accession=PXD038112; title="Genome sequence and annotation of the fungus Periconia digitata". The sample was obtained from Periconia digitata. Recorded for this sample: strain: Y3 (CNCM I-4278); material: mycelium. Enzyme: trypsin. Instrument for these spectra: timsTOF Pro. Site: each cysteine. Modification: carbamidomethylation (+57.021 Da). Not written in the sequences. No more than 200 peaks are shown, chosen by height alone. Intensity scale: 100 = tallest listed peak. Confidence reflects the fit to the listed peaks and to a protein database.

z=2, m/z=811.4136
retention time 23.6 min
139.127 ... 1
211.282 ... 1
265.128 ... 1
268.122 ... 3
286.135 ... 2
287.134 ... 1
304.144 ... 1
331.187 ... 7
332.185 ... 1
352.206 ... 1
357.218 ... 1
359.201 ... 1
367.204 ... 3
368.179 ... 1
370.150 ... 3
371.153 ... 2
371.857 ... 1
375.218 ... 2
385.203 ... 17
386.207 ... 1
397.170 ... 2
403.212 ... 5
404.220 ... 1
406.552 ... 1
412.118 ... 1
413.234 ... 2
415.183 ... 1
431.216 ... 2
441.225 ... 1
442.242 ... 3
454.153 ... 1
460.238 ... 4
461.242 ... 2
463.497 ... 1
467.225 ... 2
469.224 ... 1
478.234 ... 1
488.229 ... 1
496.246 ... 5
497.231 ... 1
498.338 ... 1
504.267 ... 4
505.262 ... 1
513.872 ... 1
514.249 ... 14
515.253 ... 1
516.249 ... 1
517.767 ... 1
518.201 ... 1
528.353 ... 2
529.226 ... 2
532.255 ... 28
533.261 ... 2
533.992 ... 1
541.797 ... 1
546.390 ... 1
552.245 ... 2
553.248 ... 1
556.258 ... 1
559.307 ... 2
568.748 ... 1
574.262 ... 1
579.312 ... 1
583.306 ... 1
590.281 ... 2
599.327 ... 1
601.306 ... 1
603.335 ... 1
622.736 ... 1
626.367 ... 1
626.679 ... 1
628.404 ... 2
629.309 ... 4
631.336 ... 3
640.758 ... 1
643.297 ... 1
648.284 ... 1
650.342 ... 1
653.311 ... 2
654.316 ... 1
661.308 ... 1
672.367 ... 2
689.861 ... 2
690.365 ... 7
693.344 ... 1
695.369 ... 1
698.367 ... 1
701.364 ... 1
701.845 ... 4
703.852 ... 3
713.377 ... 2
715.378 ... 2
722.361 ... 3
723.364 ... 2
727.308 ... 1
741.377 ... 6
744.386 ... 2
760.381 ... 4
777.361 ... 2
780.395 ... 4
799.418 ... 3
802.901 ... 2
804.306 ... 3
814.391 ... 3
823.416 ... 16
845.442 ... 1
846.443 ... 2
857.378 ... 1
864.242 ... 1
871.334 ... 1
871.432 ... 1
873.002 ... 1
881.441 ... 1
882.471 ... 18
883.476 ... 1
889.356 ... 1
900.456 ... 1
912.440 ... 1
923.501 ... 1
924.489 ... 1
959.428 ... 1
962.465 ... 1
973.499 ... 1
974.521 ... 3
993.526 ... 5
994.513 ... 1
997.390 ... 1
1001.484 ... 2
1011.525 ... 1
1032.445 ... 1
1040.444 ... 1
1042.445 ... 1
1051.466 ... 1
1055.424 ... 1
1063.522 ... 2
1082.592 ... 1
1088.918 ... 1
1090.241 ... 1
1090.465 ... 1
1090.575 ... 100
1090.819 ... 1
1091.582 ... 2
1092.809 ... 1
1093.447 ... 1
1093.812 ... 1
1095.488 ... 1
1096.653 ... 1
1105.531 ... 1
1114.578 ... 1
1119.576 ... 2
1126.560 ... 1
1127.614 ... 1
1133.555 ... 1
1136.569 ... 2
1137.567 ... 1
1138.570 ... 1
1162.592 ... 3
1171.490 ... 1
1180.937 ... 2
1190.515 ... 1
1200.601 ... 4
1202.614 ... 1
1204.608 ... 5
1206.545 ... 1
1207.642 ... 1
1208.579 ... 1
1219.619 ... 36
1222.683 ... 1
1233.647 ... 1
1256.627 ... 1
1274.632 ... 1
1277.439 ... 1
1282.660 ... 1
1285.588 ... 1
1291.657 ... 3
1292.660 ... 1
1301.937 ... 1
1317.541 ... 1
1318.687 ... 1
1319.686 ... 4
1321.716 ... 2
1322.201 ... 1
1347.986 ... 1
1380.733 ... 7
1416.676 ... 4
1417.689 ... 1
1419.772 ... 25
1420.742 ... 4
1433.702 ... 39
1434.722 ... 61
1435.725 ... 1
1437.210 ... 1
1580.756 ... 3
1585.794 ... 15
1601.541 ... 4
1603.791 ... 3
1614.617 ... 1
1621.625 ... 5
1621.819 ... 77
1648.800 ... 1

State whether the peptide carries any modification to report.
No reportable modification.

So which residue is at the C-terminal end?
K (lysine).

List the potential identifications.
  TTTVEPAVTYVEPSK [very high, 99%]

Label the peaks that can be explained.
y4 460.24 | y5 559.31 | y6 722.36 | y7 823.42 | y9 993.53 | y10 1090.58 | y11 1219.62 | y12 1318.69 | b3 304.14 | b4 403.21 | b5 532.26 | b6 629.31 | b8 799.42 | b9 900.46 | b10 1063.52 | b11 1162.59 | b12 1291.66 | y11-H2O²⁺ 601.31 | y13-H2O²⁺ 701.36 | y13-NH3²⁺ 701.85 | b3-H2O 286.14 | b4-H2O 385.20 | b5-H2O 514.25 | b9-H2O 882.47 | a5 504.27 | p-NH3²⁺ 802.90 | p 1621.82 | b4-H2O iso1 386.21 | y4 iso1 461.24 | b5-H2O iso1 515.25 | b5 iso1 533.26 | y6 iso1 723.36 | b9-H2O iso1 883.48 | y10 iso1 1091.58 | b12 iso1 1292.66
Another precursor seems to contribute: SVPEAYQGCTPIAVK, 2+, precursor 810.40. Ions: y6 628.40 | y10 1136.57 | b11 1190.52 | y13 1433.70